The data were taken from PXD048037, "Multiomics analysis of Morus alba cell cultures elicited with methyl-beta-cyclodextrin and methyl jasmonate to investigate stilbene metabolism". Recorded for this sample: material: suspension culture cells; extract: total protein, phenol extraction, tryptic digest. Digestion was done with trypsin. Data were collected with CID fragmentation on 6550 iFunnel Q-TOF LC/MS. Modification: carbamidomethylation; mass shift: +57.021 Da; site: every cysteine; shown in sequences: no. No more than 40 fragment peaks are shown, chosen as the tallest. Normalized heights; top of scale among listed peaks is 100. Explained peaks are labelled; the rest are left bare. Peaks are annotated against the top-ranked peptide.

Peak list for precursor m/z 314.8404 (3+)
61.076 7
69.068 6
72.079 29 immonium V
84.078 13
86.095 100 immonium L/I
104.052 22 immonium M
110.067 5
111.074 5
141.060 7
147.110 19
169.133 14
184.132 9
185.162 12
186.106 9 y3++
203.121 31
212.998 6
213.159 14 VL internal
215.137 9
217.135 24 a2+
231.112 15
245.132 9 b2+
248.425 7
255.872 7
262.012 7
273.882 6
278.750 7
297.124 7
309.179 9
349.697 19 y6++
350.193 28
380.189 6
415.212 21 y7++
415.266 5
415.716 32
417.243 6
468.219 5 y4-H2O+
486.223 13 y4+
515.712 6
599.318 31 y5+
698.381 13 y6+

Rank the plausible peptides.
IMVLDSHK
Confidence: very strong, 99%

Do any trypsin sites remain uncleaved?
None present.

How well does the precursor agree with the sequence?
From the calculated m/z, 314.8408, an error of -1.1 ppm follows.